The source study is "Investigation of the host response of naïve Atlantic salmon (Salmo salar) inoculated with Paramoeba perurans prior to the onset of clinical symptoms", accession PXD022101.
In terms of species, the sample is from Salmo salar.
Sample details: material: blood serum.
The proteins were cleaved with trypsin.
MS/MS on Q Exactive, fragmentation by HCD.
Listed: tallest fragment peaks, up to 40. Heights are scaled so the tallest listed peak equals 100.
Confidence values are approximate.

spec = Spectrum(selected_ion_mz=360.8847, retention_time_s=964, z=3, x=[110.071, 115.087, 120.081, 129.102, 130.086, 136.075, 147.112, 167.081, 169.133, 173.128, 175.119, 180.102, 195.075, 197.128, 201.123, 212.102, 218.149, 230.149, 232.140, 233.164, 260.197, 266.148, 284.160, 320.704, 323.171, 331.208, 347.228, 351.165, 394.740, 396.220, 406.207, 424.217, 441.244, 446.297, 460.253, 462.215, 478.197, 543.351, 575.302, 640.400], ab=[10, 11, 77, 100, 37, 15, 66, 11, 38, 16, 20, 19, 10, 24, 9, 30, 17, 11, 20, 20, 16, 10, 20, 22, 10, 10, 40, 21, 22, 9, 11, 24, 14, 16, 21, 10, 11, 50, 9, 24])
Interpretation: TKPNPPVSLK
Reliability: very strong, 99%
Theoretical neutral mass: 1079.6339 Da; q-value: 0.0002; Species: Salmo salar; Neutral mass: 1079.632 Da; Order not shown by the fragments: T1-K2, P3-N4
Annotation: 129.102 y1-H2O | 130.086 y1-NH3 | 147.112 y1 | 230.149 b2 | 260.197 y2 | 266.148 int. PVS-H2O | 284.160 int. PVS | 320.704 y6^2 | 347.228 y3 | 406.207 int. PNPP | 424.217 b4-NH3 | 441.244 b4 | 446.297 y4 | 543.351 y5 | 640.400 y6